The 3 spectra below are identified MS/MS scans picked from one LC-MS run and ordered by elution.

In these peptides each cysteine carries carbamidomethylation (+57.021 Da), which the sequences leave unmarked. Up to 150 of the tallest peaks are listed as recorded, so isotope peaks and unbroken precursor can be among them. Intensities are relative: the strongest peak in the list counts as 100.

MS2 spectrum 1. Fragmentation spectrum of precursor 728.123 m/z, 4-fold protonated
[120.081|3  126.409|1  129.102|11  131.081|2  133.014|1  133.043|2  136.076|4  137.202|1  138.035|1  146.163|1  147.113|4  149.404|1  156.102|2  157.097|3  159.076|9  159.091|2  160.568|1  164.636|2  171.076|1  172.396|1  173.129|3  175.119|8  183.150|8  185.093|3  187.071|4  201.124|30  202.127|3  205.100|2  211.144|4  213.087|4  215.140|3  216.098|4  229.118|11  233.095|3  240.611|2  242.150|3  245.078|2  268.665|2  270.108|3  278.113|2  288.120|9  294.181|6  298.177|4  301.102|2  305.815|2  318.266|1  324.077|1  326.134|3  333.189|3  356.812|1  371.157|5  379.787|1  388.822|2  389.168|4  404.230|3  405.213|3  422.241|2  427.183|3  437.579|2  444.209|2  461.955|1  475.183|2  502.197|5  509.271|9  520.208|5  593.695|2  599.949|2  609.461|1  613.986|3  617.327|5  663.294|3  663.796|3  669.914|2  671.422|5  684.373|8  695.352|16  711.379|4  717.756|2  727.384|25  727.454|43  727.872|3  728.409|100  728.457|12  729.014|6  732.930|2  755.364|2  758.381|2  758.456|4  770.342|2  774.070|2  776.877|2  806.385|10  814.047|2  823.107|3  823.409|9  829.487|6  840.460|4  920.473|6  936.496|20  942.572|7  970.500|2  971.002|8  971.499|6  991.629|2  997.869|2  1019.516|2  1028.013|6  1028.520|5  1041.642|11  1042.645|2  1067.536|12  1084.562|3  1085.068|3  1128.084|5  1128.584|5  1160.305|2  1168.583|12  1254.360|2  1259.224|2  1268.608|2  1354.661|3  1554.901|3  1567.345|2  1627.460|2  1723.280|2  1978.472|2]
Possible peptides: {"DITDPLSLNTCTDEGHVVLASPLKTGR": "almost certain"}
Modified residues: only the fixed ones
Cleavages seen: 14 of 26
Order taken from the database: D1-I2, T3-L6, T12-V17, P22-K24, T25-G26
Labelled peaks:
175.119,y(1)
333.189,y(3)
671.422,y(6)
758.456,y(7)
829.487,y(8)
942.572,y(9)
1041.642,y(10)
840.460,y(16)^2+
920.473,y(17)^2+
613.986,y(17)^3+
971.002,y(18)^2+
1028.013,y(19)^2+
1084.562,y(20)^2+
1128.084,y(21)^2+
229.118,b(2)
1019.516,y(19)-NH3^2+
427.183,b(4)-H2O
201.124,a(2)
970.500,precursor^3+
298.177,int PLS
133.043,C(cam) immonium
202.127,a(2) isotope
971.499,y(18)^2+ isotope
1028.520,y(19)^2+ isotope
1042.645,y(10) isotope
1085.068,y(20)^2+ isotope
1128.584,y(21)^2+ isotope

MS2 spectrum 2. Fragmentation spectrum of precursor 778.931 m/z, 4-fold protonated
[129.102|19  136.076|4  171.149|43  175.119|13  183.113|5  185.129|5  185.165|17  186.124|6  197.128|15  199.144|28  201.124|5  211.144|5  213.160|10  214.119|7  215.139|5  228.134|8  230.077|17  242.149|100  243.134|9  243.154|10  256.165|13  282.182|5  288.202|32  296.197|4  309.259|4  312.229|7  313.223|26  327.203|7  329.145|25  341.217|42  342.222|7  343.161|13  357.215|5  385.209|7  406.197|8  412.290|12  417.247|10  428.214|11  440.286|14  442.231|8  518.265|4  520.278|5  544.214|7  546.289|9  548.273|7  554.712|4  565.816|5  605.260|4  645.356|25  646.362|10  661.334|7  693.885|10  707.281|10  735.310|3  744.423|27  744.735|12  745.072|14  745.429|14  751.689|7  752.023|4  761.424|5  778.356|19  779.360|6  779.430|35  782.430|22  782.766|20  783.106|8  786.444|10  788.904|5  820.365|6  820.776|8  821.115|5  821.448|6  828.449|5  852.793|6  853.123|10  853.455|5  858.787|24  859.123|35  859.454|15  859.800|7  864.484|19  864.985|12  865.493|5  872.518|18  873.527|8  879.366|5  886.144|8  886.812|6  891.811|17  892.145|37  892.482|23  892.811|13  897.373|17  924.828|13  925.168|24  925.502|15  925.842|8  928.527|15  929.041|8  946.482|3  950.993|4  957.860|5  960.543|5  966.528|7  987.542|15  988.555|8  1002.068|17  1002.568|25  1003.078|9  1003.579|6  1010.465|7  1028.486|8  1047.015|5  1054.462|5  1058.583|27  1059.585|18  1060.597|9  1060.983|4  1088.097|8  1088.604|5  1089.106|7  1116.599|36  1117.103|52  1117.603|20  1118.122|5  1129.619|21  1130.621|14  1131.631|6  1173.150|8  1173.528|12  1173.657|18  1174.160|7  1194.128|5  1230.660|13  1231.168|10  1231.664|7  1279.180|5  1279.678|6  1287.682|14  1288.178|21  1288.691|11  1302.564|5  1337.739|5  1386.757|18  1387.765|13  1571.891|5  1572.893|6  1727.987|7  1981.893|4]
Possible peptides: {"GALVVVNDLGGDFKGVGKGSLAADKVVEEIR": "almost certain"}
Modified residues: none
Cleavages seen: 23 of 30
Order taken from the database: G1-L3, G11-D12, G15-V16, G17-K18, G19-L21
Labelled peaks:
175.119,y(1)
288.202,y(2)
417.247,y(3)
546.289,y(4)
645.356,y(5)
744.423,y(6)
872.518,y(7)
987.542,y(8)
1058.583,y(9)
1129.619,y(10)
1386.757,y(13)
693.885,y(13)^2+
1571.891,y(15)
786.444,y(15)^2+
1727.987,y(17)
864.484,y(17)^2+
928.527,y(18)^2+
1002.068,y(19)^2+
1088.097,y(21)^2+
1116.599,y(22)^2+
744.735,y(22)^3+
1173.150,y(23)^2+
782.430,y(23)^3+
1230.660,y(24)^2+
820.776,y(24)^3+
1287.682,y(25)^2+
858.787,y(25)^3+
891.811,y(26)^3+
924.828,y(27)^3+
957.860,y(28)^3+
242.149,b(3)
341.217,b(4)
440.286,b(5)
1279.180,y(25)-NH3^2+
313.223,a(4)
412.290,a(5)
171.149,int VV-CO
183.113,int SL-H2O
185.129,int AL
185.165,int LV-CO
186.124,int KG
199.144,int VV
201.124,int SL
213.160,int LV
214.119,int VN
215.139,int EI-CO
228.134,int LGG
230.077,int ND
243.134,int EI
256.165,int LAA
312.229,int LVV
329.145,int VND
343.161,int NDL
428.214,int VVND
442.231,int VNDL
243.154,b(3) isotope
342.222,b(4) isotope
646.362,y(5) isotope
745.072,y(22)^3+ isotope
745.429,y(6) isotope
782.766,y(23)^3+ isotope
783.106,y(23)^3+ 2nd isotope
821.115,y(24)^3+ isotope
821.448,y(24)^3+ 2nd isotope
859.123,y(25)^3+ isotope
859.454,y(25)^3+ 2nd isotope
864.985,y(17)^2+ isotope
865.493,y(17)^2+ 2nd isotope
873.527,y(7) isotope
892.145,y(26)^3+ isotope
892.482,y(26)^3+ 2nd isotope
892.811,y(26)^3+ 3rd isotope
925.168,y(27)^3+ isotope
925.502,y(27)^3+ 2nd isotope
925.842,y(27)^3+ 3rd isotope
1002.568,y(19)^2+ isotope
1003.078,y(19)^2+ 2nd isotope
1003.579,y(19)^2+ 3rd isotope
1059.585,y(9) isotope
1060.597,y(9) 2nd isotope
1088.604,y(21)^2+ isotope
1089.106,y(21)^2+ 2nd isotope
1117.103,y(22)^2+ isotope
1117.603,y(22)^2+ 2nd isotope
1130.621,y(10) isotope
1131.631,y(10) 2nd isotope
1173.657,y(23)^2+ isotope
1174.160,y(23)^2+ 2nd isotope
1231.168,y(24)^2+ isotope
1231.664,y(24)^2+ 2nd isotope
1279.678,y(25)-NH3^2+ isotope
1288.178,y(25)^2+ isotope
1288.691,y(25)^2+ 2nd isotope
1387.765,y(13) isotope
1572.893,y(15) isotope

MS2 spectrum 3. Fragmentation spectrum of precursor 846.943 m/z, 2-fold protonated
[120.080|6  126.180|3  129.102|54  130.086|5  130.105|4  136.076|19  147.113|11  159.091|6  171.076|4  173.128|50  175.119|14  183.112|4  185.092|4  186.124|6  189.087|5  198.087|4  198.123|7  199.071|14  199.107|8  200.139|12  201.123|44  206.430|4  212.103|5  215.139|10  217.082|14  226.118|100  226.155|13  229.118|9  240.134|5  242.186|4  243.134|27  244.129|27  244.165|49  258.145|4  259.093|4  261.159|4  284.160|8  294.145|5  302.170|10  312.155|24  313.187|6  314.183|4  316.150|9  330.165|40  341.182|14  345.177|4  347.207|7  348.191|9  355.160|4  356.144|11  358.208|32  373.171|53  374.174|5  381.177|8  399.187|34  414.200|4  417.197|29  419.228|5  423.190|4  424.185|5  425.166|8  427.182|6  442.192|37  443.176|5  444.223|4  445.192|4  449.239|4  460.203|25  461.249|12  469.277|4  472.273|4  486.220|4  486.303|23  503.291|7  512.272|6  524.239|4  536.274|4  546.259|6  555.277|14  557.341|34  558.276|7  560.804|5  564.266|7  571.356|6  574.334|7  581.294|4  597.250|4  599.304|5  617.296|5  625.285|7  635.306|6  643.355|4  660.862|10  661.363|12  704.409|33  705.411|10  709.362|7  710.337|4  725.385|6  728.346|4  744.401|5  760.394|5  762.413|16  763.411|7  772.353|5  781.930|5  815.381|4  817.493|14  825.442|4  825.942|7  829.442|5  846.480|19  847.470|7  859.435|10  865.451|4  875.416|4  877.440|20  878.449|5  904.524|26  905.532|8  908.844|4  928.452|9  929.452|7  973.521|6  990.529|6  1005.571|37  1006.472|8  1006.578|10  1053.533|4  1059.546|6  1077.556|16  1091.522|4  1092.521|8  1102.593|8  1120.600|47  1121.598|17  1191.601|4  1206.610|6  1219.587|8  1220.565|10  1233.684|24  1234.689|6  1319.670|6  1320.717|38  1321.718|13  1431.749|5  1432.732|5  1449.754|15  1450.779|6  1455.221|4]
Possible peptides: {"(carb)-SLESLDTSLFAKNPK": "almost certain"}
Modified residues: carbamylation on the N-terminus
Cleavages seen: 14 of 14
Order taken from the database: none
Labelled peaks:
147.113,y(1)
244.165,y(2)
358.208,y(3)
486.303,y(4)
557.341,y(5)
704.409,y(6)
817.493,y(7)
904.524,y(8)
1005.571,y(9)
503.291,y(9)^2+
1120.600,y(10)
560.804,y(10)^2+
1233.684,y(11)
1320.717,y(12)
660.862,y(12)^2+
1449.754,y(13)
725.385,y(13)^2+
781.930,y(14)^2+
244.129,b(2)
373.171,b(3)
460.203,b(4)
129.102,y(1)-H2O
130.086,y(1)-NH3
226.155,y(2)-H2O
341.182,y(3)-NH3
469.277,y(4)-NH3
1102.593,y(10)-H2O
1431.749,y(13)-H2O
1432.732,y(13)-NH3
226.118,b(2)-H2O
355.160,b(3)-H2O
442.192,b(4)-H2O
555.277,b(5)-H2O
345.177,a(3)
171.076,int TS-H2O
173.128,int SL-CO
183.112,int SL-H2O
189.087,int TS
199.071,int ES-H2O
200.139,int AK
201.123,int SL
212.103,int NP
215.139,int LE-CO
217.082,int ES
229.118,int LD
243.134,int LE
261.159,int LF
284.160,int TSL-H2O
302.170,int TSL
312.155,int LES-H2O
314.183,int AKN
316.150,int SLD
330.165,int LES
347.207,int FAK
348.191,int SLF
417.197,int SLDT
419.228,int SLFA
445.192,int ESLD
449.239,int TSLF
461.249,int FAKN
120.080,F immonium
130.105,y(1)-H2O isotope
374.174,b(3) isotope
661.363,y(12)^2+ isotope
705.411,y(6) isotope
905.532,y(8) isotope
1006.578,y(9) isotope
1121.598,y(10) isotope
1234.689,y(11) isotope
1321.718,y(12) isotope

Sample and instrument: Organism(s): Homo sapiens. Experimental condition: clinical group: histologically normal; time: fetal; material: ovary; extract: basic reversed-phase peptide fractionation; method: basic reversed-phase fractionation, LTQ Orbitrap Elite; fraction: 20. Enzyme used for proteolysis: trypsin. Fragmentation by HCD.